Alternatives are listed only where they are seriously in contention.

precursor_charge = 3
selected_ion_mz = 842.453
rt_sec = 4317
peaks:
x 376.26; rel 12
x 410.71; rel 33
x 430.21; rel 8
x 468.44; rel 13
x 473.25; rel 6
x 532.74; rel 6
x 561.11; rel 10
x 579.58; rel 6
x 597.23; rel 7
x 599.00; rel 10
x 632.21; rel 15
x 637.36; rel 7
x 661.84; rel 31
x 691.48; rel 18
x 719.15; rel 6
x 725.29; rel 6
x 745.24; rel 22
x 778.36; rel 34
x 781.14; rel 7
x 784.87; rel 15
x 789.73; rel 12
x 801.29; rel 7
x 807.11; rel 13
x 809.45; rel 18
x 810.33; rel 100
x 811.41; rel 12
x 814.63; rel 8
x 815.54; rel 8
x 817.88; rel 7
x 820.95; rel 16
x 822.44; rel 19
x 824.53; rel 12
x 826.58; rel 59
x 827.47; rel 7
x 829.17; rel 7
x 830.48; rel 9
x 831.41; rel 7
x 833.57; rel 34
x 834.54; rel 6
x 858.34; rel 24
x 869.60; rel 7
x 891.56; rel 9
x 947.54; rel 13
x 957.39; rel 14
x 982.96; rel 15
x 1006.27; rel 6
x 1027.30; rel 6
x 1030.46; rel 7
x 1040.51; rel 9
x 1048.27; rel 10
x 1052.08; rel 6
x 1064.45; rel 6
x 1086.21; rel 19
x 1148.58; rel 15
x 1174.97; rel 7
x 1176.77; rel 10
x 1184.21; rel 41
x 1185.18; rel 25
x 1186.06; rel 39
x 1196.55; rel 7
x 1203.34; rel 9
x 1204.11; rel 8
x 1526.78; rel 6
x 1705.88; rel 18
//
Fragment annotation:
y1 376.26
y3^2+ 410.71
y4^2+ 468.44
y5 1064.45
y5^2+ 532.74
y6^2+ 597.23
y7^2+ 661.84
y8^2+ 719.15
y9^2+ 784.87
y12^2+ 947.54
y13^2+ 982.96
y14^2+ 1048.27
b2 430.21
b3 561.11
b4 632.21
b5 745.24
b6 858.34
b7 957.39
b9 1203.34
b13 1705.88
a6 830.48
Ranked matches: {"[TMT6plex]-AEMALLVMDEEEDSK[TMT6plex]K[TMT6plex]": "almost certain"}
Chemical formula: C100[13C]12H188N21[15N]3O36S2
Monoisotopic mass: 2524.3373 Da
Explained intensity: 31%
Bonds covered: 13 of 15
Protein match: ESF1 homolog (Esf1, Q3V1V3)
Location: 700-715

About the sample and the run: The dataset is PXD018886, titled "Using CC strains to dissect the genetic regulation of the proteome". Source organism: Mus musculus. Sample details: material: liver; strain: Collaborative Cross inbred strains (mixed); mixed: 10 Collaborative Cross mice of both sexes plus pooled reference channel. Protease for the digest: trypsin. The peptide ions were fragmented by CID; the mass spectrometer was Orbitrap Fusion Lumos. Fragments were measured at unit resolution, so match them within 0.5 m/z.